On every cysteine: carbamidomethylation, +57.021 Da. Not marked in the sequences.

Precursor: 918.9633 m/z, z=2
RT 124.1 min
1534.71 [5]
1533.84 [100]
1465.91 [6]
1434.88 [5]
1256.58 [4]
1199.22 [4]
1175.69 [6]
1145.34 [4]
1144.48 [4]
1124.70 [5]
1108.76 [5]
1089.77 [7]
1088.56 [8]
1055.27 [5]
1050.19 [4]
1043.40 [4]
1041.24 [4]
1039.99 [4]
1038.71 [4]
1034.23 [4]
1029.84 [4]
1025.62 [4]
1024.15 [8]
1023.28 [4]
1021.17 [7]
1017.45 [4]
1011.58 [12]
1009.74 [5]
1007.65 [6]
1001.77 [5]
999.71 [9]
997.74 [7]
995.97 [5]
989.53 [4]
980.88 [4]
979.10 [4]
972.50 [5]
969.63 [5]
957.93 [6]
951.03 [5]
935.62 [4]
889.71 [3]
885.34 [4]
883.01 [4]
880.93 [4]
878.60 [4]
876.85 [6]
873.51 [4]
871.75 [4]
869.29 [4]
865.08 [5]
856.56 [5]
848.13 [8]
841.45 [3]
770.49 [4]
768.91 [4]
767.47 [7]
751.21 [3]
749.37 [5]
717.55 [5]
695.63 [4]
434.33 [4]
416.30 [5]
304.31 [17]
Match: DANAPLMIYVSKMVPTS (99%)
Precursor mass error: -2.2 ppm
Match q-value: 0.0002
Precursor neutral mass: 1835.912 Da
Identified fragments: y3 (304.31), y7 (749.37), y8 (848.13), y9 (1011.58), y10 (1124.70), y13 (1465.91), b9 (989.53), b10 (1088.56), b11 (1175.69), b13 (1434.88), b14 (1533.84), b9-NH3 (972.50), b14 isotope (1534.71)

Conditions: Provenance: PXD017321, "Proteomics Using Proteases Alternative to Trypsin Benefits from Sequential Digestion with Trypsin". Derived from Schizosaccharomyces pombe OY26. Conditions of this sample: strain: oy26; material: whole cell lysate; extract: in-gel digest with AspN. The proteins had been digested by Asp-N. Fragmentation: CID; instrument: LTQ Orbitrap Elite. Low-resolution MS/MS; allow 0.5 m/z on fragment masses.